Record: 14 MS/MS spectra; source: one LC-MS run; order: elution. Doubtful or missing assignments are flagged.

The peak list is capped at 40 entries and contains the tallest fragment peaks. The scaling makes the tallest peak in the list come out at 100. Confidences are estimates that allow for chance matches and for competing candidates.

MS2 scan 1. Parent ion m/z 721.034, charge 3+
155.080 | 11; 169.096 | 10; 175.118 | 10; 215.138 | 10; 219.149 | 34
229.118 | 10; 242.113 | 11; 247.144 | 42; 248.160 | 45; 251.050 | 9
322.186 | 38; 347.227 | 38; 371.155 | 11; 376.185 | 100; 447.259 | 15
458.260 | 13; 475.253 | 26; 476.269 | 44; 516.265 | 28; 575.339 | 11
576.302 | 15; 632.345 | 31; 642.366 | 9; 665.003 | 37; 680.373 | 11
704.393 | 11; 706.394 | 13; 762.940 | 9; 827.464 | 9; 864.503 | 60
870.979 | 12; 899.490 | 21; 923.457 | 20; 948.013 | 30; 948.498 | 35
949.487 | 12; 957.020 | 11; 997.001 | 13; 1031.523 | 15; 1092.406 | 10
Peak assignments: 175.118 [y1], 864.503 [y8], 1031.523 [y9], 516.265 [y9(2+)], 997.001 [y18(2+)], 665.003 [y18(3+)], 169.096 [b2], 642.366 [y12-98(2+)], 706.394 [y13-98(2+)], 762.940 [y14-98(2+)], 827.464 [y15-98(2+)], 870.979 [y16-98(2+)], 899.490 [y17-98(2+)], 948.013 [y18-98(2+)], 242.113 [internal-PGS], 371.155 [internal-PGSE]
Potential peptides: {"PAPGSELQRPPS(ph)PPAAQKPR": 0.90}
Mods: phosphorylation on S12; Share of listed intensity explained: 33%; Backbone bonds with an ion: 4 of 19

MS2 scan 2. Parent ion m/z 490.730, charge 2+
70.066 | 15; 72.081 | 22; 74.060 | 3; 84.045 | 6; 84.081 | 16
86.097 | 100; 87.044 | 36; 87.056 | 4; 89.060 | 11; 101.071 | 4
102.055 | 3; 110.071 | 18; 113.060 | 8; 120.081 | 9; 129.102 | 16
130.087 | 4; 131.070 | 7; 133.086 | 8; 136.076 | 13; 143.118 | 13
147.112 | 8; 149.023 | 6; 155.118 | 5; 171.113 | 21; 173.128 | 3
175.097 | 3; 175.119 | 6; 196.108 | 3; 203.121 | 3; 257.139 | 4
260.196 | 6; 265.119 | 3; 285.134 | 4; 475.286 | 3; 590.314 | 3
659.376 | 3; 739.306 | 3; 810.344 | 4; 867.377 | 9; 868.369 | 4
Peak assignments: 147.112 [y1], 260.196 [y2], 475.286 [y4], 590.314 [y5], 739.306 [y6], 810.344 [y7], 867.377 [y8], 171.113 [b2], 129.102 [y1-18], 130.087 [y1-17], 143.118 [a2], 74.060 [imm(T)], 84.081 [imm(K-17)], 86.097 [imm(L/I)], 87.056 [imm(N)]
Potential peptides: {"LGAC[+45.9877]N[+0.9840]NTLK": 0.85, "anything else": 0.15}

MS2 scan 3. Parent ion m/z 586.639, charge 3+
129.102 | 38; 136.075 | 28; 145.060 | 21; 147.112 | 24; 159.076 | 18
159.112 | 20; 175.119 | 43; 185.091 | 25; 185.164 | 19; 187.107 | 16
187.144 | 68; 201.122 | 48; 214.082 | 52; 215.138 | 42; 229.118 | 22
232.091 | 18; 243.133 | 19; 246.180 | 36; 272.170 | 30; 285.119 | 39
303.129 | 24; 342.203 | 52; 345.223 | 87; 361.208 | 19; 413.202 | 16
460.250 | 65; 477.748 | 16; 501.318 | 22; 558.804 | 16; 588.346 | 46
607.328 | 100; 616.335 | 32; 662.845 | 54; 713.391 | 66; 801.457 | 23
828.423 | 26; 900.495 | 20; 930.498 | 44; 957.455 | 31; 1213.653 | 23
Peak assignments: 175.119 [y1], 345.223 [y3], 460.250 [y4], 588.346 [y5], 801.457 [y7], 930.498 [y8], 558.804 [y10(2+)], 1213.653 [y11], 607.328 [y11(2+)], 145.060 [b2], 232.091 [b3], 303.129 [b4], 957.455 [b10], 662.845 [y12-18(2+)], 214.082 [b3-18], 285.119 [b4-18], 159.076 [internal-SA], 159.112 [internal-SV-28], 185.091 [internal-PS], 187.107 [internal-SV], 201.122 [internal-VE-28], 215.138 [internal-LE-28], 229.118 [internal-VE], 243.133 [internal-LE], 413.202 [internal-EPSV]
Potential peptides: {"SGSALEPSVENVKN(deam)GIR": 0.99}
Mods: deamidation on N14; Share of listed intensity explained: 65%; Backbone bonds with an ion: 11 of 16

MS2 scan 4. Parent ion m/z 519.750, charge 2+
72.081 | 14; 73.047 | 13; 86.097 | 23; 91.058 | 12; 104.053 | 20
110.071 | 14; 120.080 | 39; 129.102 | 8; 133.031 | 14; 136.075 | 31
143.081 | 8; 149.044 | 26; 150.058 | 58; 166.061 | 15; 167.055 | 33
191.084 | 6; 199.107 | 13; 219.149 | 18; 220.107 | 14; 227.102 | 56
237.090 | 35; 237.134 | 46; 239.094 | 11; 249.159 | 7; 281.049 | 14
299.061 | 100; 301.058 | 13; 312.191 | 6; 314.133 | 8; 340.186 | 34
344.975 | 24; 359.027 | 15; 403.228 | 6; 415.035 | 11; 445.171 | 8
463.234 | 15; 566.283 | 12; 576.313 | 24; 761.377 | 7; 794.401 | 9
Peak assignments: 150.058 [y1], 237.090 [y2], 237.134 [b2], 576.313 [b5], 445.171 [y4-18], 314.133 [internal-PES], 340.186 [internal-PEI], 566.283 [internal-PEIPE], 72.081 [imm(V)], 86.097 [imm(L/I)], 104.053 [imm(M)], 110.071 [imm(H)]
Potential peptides: {"VHPEIPESM": 0.99}
Mods: none; Share of listed intensity explained: 35%; Backbone bonds with an ion: 4 of 8

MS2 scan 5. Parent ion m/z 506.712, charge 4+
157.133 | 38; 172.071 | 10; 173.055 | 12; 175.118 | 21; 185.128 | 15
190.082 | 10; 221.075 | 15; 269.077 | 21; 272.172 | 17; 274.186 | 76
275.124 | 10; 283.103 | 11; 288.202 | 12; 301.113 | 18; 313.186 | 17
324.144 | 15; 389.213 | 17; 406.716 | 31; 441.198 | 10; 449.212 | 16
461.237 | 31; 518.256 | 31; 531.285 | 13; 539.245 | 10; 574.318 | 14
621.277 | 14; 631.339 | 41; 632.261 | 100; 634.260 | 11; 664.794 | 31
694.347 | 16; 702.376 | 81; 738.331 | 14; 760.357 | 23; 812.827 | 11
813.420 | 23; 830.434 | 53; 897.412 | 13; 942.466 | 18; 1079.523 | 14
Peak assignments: 175.118 [y1], 272.172 [y2], 632.261 [y5], 760.357 [y6], 897.412 [y7], 449.212 [y7(2+)], 621.277 [y10(2+)], 664.794 [y11(2+)], 738.331 [y12(2+)], 812.827 [y13(2+)], 173.055 [b2], 301.113 [b3], 283.103 [b3-18]
Potential peptides: {"N[+0.9840]GQVC[+45.9877]FSTQDHKPC[+45.9877]NPR": 0.65, "NGQ[+0.9840]VC[+45.9877]FSTQDHKPC[+45.9877]NPR": 0.20, "anything else": 0.15}
The doubt is over which residue is modified.

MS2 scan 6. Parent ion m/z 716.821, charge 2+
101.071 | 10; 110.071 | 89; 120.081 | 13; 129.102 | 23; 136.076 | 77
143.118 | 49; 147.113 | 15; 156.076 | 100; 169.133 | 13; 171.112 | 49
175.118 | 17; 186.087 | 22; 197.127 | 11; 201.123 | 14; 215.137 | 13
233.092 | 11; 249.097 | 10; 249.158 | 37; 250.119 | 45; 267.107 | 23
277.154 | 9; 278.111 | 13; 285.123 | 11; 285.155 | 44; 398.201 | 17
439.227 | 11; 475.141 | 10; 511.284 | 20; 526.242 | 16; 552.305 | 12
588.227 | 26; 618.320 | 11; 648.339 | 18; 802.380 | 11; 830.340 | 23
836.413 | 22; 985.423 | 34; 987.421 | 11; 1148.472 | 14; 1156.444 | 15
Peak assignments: 156.076 [y1], 285.123 [y2], 398.201 [y3], 511.284 [y4], 648.339 [y5], 836.413 [y7], 985.423 [y8], 1148.472 [y9], 171.112 [b2], 285.155 [b3], 267.107 [y2-18], 143.118 [a2], 186.087 [internal-AN], 250.119 [internal-NY-28], 278.111 [internal-NY], 439.227 [internal-STHL], 475.141 [internal-C[+45.9877]STH], 110.071 [imm(H)], 136.076 [imm(Y)]
Potential peptides: {"VANYC[+45.9877]STHLLEH": 0.90}

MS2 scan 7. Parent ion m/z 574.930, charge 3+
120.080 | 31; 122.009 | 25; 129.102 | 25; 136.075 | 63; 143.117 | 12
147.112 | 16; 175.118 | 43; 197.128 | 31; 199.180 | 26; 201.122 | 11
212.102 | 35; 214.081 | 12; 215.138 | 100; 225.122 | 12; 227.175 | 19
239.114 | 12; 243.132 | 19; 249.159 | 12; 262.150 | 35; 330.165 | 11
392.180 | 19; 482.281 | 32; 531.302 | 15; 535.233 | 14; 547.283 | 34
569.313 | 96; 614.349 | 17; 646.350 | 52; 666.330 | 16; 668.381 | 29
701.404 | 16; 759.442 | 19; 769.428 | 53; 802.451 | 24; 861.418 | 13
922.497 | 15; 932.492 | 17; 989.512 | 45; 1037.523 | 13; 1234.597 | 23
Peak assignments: none made
Potential peptides: none found

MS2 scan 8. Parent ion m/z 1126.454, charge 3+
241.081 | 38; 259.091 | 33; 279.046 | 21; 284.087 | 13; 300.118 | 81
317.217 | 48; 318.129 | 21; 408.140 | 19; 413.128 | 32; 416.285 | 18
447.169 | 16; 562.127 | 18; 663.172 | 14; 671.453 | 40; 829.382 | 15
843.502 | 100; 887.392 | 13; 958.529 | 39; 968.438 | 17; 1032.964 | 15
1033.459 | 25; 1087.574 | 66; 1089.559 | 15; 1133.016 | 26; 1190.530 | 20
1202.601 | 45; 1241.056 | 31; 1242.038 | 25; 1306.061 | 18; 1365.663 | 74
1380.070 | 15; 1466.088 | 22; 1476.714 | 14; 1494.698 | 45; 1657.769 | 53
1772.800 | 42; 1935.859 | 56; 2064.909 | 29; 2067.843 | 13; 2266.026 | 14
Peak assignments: 317.217 [y3], 416.285 [y4], 671.453 [y6], 843.502 [y8], 958.529 [y9], 1087.574 [y10], 1202.601 [y11], 1365.663 [y12], 1494.698 [y13], 1657.769 [y14], 829.382 [y14(2+)], 1772.800 [y15], 1935.859 [y16], 968.438 [y16(2+)], 2064.909 [y17], 1032.964 [y17(2+)], 1133.016 [y19(2+)], 1190.530 [y20(2+)], 1241.056 [y21(2+)], 1380.070 [y23(2+)], 1466.088 [y25(2+)], 318.129 [b3], 447.169 [b4], 1476.714 [y13-18], 300.118 [b3-18], 241.081 [internal-EE-18], 259.091 [internal-EE], 279.046 [internal-C[+45.9877]E], 408.140 [internal-EYD], 1033.459 [y17(2+) 13C]
Potential peptides: {"STEEGDC[+45.9877]ETDSLEYDYEYDEN[+0.9840]GDRVVLGK": 0.90}

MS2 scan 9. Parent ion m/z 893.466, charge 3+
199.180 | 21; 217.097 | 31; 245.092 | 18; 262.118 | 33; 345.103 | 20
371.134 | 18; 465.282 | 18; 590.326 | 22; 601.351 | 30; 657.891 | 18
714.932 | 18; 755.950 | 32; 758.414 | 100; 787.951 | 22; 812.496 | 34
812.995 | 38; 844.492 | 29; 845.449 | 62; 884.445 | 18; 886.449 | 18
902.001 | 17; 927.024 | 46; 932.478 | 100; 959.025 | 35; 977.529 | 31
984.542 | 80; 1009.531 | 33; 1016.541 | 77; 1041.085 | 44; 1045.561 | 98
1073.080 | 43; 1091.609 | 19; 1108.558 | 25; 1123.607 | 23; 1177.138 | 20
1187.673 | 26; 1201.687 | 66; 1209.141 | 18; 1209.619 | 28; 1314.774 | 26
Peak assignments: 590.326 [y5], 758.414 [y7], 845.449 [y8], 932.478 [y9], 1045.561 [y10], 1187.673 [y11], 345.103 [internal-DND]
Potential peptides: {"YNANTIDNDIMLIK(me)LSSPATLNSR": 0.35, "anything else": 0.65}

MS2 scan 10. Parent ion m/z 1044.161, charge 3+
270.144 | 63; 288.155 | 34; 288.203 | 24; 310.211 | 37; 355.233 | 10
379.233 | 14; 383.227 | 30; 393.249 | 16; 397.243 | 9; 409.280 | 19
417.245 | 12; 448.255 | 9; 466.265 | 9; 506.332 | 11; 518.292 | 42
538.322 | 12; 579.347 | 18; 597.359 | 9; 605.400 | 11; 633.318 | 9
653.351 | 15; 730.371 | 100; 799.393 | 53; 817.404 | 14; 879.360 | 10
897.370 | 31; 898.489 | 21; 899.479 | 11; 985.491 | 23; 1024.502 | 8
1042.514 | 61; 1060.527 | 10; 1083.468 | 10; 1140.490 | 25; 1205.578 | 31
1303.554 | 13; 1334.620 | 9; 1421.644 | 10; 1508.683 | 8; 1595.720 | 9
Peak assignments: 288.203 [y2], 417.245 [y3], 518.292 [y4], 633.318 [y5], 730.371 [y6], 897.370 [y7], 1083.468 [y9], 1140.490 [y10], 1303.554 [y11], 288.155 [b3], 597.359 [b6], 799.393 [y7-98], 879.360 [y7-18], 985.491 [y9-98], 1042.514 [y10-98], 1205.578 [y11-98], 1334.620 [y12-98], 1421.644 [y13-98], 1508.683 [y14-98], 1595.720 [y15-98], 270.144 [b3-18], 383.227 [b4-18], 579.347 [b6-18], 310.211 [internal-LPV], 393.249 [internal-PVPV], 397.243 [internal-SLPV], 409.280 [internal-VPVL], 506.332 [internal-PVPVL], 538.322 [internal-PVLVE], 605.400 [internal-PVPVLV], 653.351 [internal-PVLVED]
Potential peptides: {"SISLPVPVLVEDTSSSSEYGSVS(ph)PDTELR": 0.99}
Mods: phosphorylation on S23; Share of listed intensity explained: 88%; Backbone bonds with an ion: 11 of 28

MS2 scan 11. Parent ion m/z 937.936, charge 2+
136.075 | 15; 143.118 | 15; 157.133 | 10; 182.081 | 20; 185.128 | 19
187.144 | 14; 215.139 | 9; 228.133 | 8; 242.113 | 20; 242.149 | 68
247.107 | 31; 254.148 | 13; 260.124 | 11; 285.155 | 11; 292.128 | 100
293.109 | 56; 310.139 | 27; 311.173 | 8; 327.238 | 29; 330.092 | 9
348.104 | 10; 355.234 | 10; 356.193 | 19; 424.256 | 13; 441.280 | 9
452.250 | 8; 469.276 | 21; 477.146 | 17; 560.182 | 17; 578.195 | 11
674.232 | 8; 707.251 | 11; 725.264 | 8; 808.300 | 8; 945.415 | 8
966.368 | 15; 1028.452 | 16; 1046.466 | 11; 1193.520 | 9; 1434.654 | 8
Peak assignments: 182.081 [y1], 310.139 [y2], 185.128 [b2], 242.149 [b3], 355.234 [b4], 469.276 [b5], 945.415 [b9], 1046.466 [b10], 1193.520 [b11], 292.128 [y2-18], 293.109 [y2-17], 452.250 [b5-17], 1028.452 [b10-18], 157.133 [a2], 327.238 [a4], 441.280 [a5], 187.144 [internal-TL-28], 215.139 [internal-TL], 228.133 [internal-IN], 242.113 [internal-TGT-18], 260.124 [internal-TGT], 285.155 [internal-GIN], 330.092 [internal-PC[+45.9877]T-18], 348.104 [internal-PC[+45.9877]T], 356.193 [internal-AGIN], 477.146 [internal-PC[+45.9877]TE], 578.195 [internal-PC[+45.9877]TET], 725.264 [internal-PC[+45.9877]TETF], 136.075 [imm(Y)]
Potential peptides: {"LAGINPC[+45.9877]TETFTGTLQY": 0.90}

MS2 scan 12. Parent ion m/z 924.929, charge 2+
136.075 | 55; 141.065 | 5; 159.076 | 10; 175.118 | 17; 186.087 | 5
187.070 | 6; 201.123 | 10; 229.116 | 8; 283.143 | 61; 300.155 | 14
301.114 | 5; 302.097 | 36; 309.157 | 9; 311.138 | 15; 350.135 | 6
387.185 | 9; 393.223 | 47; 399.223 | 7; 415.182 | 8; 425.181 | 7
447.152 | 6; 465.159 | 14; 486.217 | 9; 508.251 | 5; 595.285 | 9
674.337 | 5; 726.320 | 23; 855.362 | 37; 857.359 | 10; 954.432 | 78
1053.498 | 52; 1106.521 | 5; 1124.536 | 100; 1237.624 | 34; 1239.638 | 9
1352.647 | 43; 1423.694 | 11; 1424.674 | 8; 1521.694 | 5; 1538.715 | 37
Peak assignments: 175.118 [y1], 393.223 [y3], 508.251 [y4], 595.285 [y5], 726.320 [y6], 855.362 [y7], 954.432 [y8], 1053.498 [y9], 1124.536 [y10], 1237.624 [y11], 1352.647 [y12], 1423.694 [y13], 1538.715 [y14], 311.138 [b2], 1521.694 [y14-17], 283.143 [a2], 159.076 [internal-N(deam)A-28], 187.070 [internal-N(deam)A], 201.123 [internal-DI-28], 229.116 [internal-DI], 300.155 [internal-ADI], 302.097 [internal-N(deam)AD], 350.135 [internal-YN(deam)A], 399.223 [internal-DIAV], 415.182 [internal-N(deam)ADI], 465.159 [internal-YN(deam)AD], 136.075 [imm(Y)]
Potential peptides: {"FYN(deam)ADIAVVEMSDAFR": 0.60, "anything else": 0.40}

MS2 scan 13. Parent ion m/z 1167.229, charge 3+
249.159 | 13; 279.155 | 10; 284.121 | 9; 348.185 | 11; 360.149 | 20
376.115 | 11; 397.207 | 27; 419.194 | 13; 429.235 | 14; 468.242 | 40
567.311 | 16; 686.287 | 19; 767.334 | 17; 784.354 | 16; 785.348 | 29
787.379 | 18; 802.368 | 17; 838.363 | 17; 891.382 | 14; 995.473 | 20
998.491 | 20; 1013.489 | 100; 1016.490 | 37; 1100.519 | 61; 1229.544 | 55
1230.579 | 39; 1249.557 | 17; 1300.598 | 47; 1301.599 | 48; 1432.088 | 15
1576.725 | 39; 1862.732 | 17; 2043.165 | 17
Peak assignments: 397.207 [y3], 468.242 [y4], 567.311 [y5], 1013.489 [y9], 1100.519 [y10], 1229.544 [y11], 1300.598 [y12], 1576.725 [y14], 360.149 [b4], 802.368 [b8], 1016.490 [b10], 1230.579 [b12], 995.473 [y9-18], 784.354 [b8-18], 785.348 [b8-17], 998.491 [b10-18], 284.121 [internal-PEG], 429.235 [internal-TIVD], 1301.599 [y12 13C]
Potential peptides: {"SSNAQNTVTIVDM(ox)ESDLVYLAESPEGYVAYSK picked at isotope +3": 0.90}
Mods: oxidation on M13; Share of listed intensity explained: 76%; Backbone bonds with an ion: 12 of 31

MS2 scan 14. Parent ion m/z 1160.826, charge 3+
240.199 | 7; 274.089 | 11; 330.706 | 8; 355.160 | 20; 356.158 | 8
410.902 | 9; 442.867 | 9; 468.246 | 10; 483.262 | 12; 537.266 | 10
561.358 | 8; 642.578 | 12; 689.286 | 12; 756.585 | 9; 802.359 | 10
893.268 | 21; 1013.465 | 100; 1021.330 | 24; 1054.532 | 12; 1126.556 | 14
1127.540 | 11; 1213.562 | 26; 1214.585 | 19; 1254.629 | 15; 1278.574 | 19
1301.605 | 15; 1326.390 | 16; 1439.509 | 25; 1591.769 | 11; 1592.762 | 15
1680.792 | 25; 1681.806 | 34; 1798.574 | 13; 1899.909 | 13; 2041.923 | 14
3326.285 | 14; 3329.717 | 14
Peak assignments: 483.262 [y4], 689.286 [y6], 802.359 [y7], 1013.465 [y9], 1126.556 [y10], 1213.562 [y11], 1680.792 [y15], 893.268 [b7], 1021.330 [b9], 1326.390 [b12], 1439.509 [b13], 355.160 [internal-PQE], 1681.806 [y15 13C]
Potential peptides: {"HQC[+45.9877]TC[+45.9877]IDGAVGC[+45.9877]IPLC[+45.9877]PQELSLPNLGC[+45.9877]PNPR picked at isotope +2": 0.90}

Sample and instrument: Source species: Canis lupus familiaris. The sample: strain: MDCK; material: cells; genotype: FLAG-tagged ASK1 stable expression with tetracycline-inducible Scrib shRNA; extract: biotin switch, anti-FLAG immunoprecipitation of ASK1, trypsin digest. Proteolytic enzyme: trypsin. For these measurements the instrument was Q Exactive.